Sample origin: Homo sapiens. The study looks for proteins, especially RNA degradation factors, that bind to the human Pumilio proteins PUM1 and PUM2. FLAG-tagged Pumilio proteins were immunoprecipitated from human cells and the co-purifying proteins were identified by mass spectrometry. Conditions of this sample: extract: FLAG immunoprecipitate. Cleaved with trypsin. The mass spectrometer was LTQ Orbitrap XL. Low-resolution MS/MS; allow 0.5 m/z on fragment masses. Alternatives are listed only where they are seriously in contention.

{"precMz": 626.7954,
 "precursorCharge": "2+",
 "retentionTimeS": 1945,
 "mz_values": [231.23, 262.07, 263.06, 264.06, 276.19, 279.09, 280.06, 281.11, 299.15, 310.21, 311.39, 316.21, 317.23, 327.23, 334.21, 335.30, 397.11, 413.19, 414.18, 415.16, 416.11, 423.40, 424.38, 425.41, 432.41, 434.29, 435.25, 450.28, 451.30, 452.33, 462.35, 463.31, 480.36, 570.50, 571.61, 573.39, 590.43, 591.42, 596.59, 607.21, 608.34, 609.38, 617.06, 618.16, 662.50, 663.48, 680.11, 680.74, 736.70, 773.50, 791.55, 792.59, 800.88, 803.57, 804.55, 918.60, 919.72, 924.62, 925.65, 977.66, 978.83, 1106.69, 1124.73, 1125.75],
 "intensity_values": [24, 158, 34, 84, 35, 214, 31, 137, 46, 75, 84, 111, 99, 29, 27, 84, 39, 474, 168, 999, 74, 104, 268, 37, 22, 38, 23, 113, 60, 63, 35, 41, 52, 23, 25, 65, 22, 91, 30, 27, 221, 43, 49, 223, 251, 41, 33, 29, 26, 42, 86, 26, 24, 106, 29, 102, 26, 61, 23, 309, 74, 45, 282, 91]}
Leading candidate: KFWEPDDSTK
Confidence: 99%
Also possible: none
Mods: none; Molecular formula: C57H81N13O19; Theoretical neutral mass: 1251.5772 Da; Mass error: -0.7 ppm; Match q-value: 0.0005; Protein: Pumilio homolog 2 (PUM2, Q8TB72); Position in protein: 23-32; Observed mass: 1251.576 Da; Residues whose order the peaks leave open: P5-D6, S8-K10
Assigned peaks:
ion	m/z
y2-17	231.23
y3	335.30
y4-18	432.41
a3	434.29
y4	450.28
b3	462.35
b4-18	573.39
b4	591.42
parent-18^2	618.16
y6	662.50
y6 M+1	663.48
y7-18	773.50
y7	791.55
y7 M+1	792.59
b6	803.57
b6 M+1	804.55
b7	918.60
b7 M+1	919.72
y8	977.66
y8 M+1	978.83
y9	1124.73
y9 M+1	1125.75